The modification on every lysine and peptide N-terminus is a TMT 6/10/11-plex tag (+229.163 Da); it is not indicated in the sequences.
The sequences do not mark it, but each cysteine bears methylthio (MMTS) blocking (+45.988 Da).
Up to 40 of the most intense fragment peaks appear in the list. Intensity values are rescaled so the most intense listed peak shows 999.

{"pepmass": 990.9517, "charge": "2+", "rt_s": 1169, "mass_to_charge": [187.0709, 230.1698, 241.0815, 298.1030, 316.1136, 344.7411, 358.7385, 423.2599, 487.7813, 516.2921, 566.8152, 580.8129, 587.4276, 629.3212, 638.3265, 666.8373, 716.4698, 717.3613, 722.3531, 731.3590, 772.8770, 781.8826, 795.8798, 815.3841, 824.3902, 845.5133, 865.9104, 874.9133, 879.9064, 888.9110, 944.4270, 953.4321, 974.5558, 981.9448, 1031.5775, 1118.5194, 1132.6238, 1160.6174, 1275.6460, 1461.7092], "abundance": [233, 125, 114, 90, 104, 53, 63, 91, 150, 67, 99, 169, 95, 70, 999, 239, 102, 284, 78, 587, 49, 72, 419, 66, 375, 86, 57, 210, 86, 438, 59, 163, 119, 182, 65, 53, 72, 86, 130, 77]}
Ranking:
1) KEEEGEDGEEGEEG (prob. 99%)
Modifications: only the fixed ones; Mass error: +2.0 ppm; Share of listed intensity explained: 76%; Backbone bonds with an ion: 13 of 13; Observed mass: 1979.889 Da; Peptide ends: one end was not made by the enzyme; Order not fixed by the main ion series: none
Annotation: y2-H2O 187.0709; cleaved tag 230.1698; y3-H2O 316.1136; b1 587.4276; b7-H2O^2+ 629.3212; b7^2+ 638.3265; b8^2+ 666.8373; b2 716.4698; b9-H2O^2+ 722.3531; b9^2+ 731.3590; b10^2+ 795.8798; b11-H2O^2+ 815.3841; b11^2+ 824.3902; b3 845.5133; b12-H2O^2+ 879.9064; b12^2+ 888.9110; b13-H2O^2+ 944.4270; b13^2+ 953.4321; b4 974.5558; precursor-H2O^2+ 981.9448; b5 1031.5775; a6 1132.6238; b6 1160.6174; b7 1275.6460; b9 1461.7092

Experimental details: The specimen is from Mus musculus. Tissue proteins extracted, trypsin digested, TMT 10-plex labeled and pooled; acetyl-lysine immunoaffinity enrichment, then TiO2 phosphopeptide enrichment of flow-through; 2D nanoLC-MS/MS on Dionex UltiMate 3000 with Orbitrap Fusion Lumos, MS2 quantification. Sample conditions: strain: C57BL/6J; material: quadriceps muscle; extract: TiO2 phosphopeptide enrichment (acetyl-lysine flow-through); sex: male; mixed groups: young, aged, aged + Corylin, pooled reference. Peptides were produced with trypsin as the protease. Note that the instrument was Orbitrap Fusion Lumos.